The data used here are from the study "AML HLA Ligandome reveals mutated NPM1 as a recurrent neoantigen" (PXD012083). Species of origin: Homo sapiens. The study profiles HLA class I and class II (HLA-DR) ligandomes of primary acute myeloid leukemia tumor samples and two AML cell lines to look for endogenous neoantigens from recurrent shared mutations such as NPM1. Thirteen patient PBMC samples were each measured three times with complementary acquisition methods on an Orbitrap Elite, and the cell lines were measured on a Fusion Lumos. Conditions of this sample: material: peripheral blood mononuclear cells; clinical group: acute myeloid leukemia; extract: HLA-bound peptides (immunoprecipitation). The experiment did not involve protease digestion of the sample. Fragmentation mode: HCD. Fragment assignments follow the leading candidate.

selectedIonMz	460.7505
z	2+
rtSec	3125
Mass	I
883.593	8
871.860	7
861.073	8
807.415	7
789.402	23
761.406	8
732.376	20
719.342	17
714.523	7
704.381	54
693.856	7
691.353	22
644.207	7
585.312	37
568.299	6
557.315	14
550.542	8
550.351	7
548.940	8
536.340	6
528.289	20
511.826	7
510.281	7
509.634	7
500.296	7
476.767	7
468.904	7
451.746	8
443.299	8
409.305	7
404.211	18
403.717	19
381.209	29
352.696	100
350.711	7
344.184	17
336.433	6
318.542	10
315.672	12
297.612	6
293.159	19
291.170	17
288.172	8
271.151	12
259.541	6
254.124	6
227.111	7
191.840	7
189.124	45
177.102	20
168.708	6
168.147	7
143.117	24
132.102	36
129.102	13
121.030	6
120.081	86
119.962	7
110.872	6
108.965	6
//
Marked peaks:
120.081,imm. F
132.102,y1
189.124,y2
254.124,b2-NH3
271.151,b2
293.159,b5++
451.746,p-H2O++
500.296,a4
510.281,b4-H2O
528.289,b4
557.315,a5
585.312,b5
704.381,a6
732.376,b6
761.406,a7
789.402,b7
Proposed sequence: NRKEGFGL (very likely)
PTMs: none; Calculated monoisotopic mass: 919.4876 Da; Error: -1.2 ppm; Explained intensity: 43%; Protein match: Nucleoporin NUP42 (NUP42, O15504); Protein positions: 90-97; Protein's organism: Homo sapiens; Measured neutral mass: 919.486 Da; Residues the ladder does not order: N1-R2, K3-E4